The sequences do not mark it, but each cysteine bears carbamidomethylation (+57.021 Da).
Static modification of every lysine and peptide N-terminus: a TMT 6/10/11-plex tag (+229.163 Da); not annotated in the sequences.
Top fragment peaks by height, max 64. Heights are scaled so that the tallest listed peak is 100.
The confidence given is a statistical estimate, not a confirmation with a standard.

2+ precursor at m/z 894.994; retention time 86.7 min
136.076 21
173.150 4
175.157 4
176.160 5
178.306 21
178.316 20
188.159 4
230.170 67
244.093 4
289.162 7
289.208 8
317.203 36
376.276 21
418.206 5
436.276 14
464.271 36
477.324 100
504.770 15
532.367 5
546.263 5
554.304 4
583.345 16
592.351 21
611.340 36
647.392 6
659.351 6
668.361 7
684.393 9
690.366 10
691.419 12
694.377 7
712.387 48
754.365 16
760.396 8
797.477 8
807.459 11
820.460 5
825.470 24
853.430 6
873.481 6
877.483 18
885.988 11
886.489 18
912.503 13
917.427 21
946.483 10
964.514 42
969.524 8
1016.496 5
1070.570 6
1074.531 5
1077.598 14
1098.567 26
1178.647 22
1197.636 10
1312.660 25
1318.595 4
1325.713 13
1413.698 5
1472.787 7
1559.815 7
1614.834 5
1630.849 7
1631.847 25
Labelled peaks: 230.17 cleaved tag; 289.21 a1; 317.20 b1; 376.28 y1; 436.28 a2; 464.27 b2; 477.32 y2; 583.35 a3; 592.35 y3; 611.34 b3; 684.39 a4; 691.42 y4; 694.38 b4-H2O; 712.39 b4; 797.48 a5; 807.46 b5-H2O; 820.46 y5; 825.47 b5; 877.48 y6; 885.99 parent-H2O²⁺; 886.49 parent-H2O²⁺ iso1; 912.50 b6; 964.51 y7; 969.52 b7; 1070.57 a8; 1077.60 y8; 1098.57 b8; 1178.65 y9; 1197.64 b9; 1312.66 b10; 1325.71 y10; 1472.79 y11
Match: SFFTISGEVDTK (confidence 99%)
Mods: only the fixed ones
Chemical formula: C76[13C]8H131N15[15N]2O25
Calculated monoisotopic mass: 1787.9711 Da
Matched intensity: 71%
Bond coverage: 11 of 11
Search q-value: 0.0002
From protein: Mitochondrial outer membrane protein porin 1 (VDAC1, Q9SRH5)
Position in protein: 249-260
Protein's organism: Arabidopsis thaliana
Neutral mass: 1787.973 Da
Order taken from the database: none
Probable co-eluting peptide: M[+15.9949]VYDYYASGAEDQWTLQENR (3+, m/z 895.41): 289.16 y2; 418.21 y3; 546.26 y4; 659.35 y5; 754.37 b4; 760.40 y6; 917.43 b5; 1074.53 y8; 1318.60 y10

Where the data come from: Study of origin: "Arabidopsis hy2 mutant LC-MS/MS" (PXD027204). Sample: Arabidopsis thaliana. The study asks how the phytochromobilin synthase gene HY2 takes part in the salt stress response of Arabidopsis. Seedlings of wild type (Col-4) and the hy2 mutant were treated with 200 mM NaCl or water (mock) for 5 h. Proteins were compared by TMT6-labelled quantitative proteomics with peptide pre-fractionation. The sample: strain: Col-4; material: seedlings; genotype: wild type; medium: half-strength Murashige and Skoog, 1% sucrose, agar; fraction: 5. Cleaved with trypsin. How were the spectra acquired? On Orbitrap Fusion Lumos, using HCD.